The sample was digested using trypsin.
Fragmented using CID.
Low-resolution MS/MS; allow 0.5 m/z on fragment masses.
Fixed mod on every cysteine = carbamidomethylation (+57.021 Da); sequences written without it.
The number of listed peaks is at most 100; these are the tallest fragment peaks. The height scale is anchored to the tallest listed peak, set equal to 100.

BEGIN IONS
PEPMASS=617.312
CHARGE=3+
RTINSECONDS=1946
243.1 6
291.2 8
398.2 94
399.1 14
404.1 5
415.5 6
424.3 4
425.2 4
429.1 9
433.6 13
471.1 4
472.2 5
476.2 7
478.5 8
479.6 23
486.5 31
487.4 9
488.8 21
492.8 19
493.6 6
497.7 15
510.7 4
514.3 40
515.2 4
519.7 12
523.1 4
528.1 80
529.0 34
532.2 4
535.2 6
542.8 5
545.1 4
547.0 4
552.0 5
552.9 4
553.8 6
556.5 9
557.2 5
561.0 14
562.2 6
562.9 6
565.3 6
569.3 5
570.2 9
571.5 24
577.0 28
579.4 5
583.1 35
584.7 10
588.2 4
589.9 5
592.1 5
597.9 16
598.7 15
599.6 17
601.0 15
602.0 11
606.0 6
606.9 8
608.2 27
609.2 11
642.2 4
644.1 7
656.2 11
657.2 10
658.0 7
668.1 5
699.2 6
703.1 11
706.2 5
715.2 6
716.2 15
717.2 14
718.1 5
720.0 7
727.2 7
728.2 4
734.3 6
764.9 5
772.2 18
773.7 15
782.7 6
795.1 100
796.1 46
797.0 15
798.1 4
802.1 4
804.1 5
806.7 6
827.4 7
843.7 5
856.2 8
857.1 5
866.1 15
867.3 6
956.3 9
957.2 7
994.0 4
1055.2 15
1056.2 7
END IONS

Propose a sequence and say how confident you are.
AKDIEVAEQAPEYSATK (99%)

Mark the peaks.
y7^2+ at 398.2 | y8^2+ at 433.6 | b9^2+ at 492.8 | y9^2+ at 497.7 | b10^2+ at 528.1 | b5 at 557.2 | b11^2+ at 577.0 | y11^2+ at 597.9 | b6 at 656.2 | b7 at 727.2 | y7 at 795.1 | y7 isotope at 796.1 | b8 at 856.2 | b8 isotope at 857.1 | y8 at 866.1 | b10 at 1055.2 | b10 isotope at 1056.2

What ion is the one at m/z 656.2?
Peak at m/z 656.2, assigned b6: the first 6 residues (AKDIEV), charge 1+.